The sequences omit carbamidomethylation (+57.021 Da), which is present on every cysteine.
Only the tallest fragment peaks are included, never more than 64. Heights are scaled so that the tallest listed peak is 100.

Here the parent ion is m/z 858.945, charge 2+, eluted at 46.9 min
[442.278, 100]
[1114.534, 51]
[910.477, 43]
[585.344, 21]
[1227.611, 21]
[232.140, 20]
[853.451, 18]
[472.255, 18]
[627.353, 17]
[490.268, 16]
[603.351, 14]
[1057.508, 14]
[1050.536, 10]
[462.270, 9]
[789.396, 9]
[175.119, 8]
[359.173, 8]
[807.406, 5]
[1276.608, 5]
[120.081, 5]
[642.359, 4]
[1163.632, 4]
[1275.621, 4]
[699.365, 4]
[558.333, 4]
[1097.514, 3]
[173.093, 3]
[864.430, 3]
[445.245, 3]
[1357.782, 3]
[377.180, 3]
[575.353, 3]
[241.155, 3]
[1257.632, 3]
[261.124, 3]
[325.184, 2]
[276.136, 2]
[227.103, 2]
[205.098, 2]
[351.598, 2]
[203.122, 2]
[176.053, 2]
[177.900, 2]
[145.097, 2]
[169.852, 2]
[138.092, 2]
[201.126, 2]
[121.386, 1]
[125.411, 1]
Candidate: TAFGLLGM[Oxidation]GPEGQPLGR
Probability: 0.99
Mods: oxidation on M8
Chemical formula: C75H121N21O23S
Share of listed intensity explained: 91%
Cleavages seen: 12 of 16
Taxon: Homo sapiens
Observed mass: 1715.875 Da
Stretches of unproven order: T1-A2, P10-E11, G12-Q13, P14-L15
Labelled peaks: 175.12 = y1, 232.14 = y2, 442.28 = y4, 627.35 = y6, 853.45 = y8, 910.48 = y9, 1057.51 = y10, 1114.53 = y11, 1227.61 = y12, 699.37 = y14^2+, 173.09 = b2, 377.18 = b4, 490.27 = b5, 603.35 = b6, 807.41 = b8, 864.43 = b9, 1275.62 = b13, 1050.54 = y11-CH4SO, 1097.51 = y11-NH3, 359.17 = b4-H2O, 472.26 = b5-H2O, 585.34 = b6-H2O, 642.36 = b7-H2O, 789.40 = b8-H2O, 145.10 = a2, 462.27 = a5, 575.35 = a6, 205.10 = internal FG, 227.10 = internal PE, 276.14 = internal AFG, 120.08 = Imm-F

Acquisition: The biological material was derived from Homo sapiens. Precursor fragmentation: HCD.